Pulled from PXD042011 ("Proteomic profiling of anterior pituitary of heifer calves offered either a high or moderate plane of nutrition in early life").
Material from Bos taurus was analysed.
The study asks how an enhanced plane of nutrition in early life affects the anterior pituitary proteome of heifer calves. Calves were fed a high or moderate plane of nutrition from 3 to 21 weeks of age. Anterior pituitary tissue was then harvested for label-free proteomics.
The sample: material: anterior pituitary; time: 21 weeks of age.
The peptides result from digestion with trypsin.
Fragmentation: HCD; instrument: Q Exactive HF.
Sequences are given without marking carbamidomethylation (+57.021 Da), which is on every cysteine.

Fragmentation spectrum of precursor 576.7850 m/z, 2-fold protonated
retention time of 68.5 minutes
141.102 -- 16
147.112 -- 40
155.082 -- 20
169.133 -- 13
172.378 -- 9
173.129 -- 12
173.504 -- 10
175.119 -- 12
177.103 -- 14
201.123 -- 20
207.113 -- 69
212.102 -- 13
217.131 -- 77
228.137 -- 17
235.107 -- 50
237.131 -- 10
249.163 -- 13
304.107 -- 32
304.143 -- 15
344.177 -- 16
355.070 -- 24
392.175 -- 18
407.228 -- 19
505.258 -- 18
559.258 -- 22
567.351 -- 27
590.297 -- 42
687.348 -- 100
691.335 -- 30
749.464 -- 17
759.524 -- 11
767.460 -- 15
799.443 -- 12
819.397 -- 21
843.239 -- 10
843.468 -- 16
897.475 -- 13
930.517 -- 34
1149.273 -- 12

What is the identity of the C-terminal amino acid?
Arginine, symbol R.

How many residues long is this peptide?
Residue count: 9.

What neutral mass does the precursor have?
Computed: 1151.555 Da. Method: (m/z − 1.00728) × 2.

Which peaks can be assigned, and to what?
m/z 175.119: y1+ +R
m/z 392.175: y3+ +GC
m/z 505.258: y4+ +L
m/z 691.335: y5+ +W
m/z 819.397: y6+ +Q
m/z 235.107: b2+ +SF
m/z 207.113: a2+

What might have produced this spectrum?
* SFVQWLGCR - confident

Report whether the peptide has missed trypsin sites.
Zero missed sites.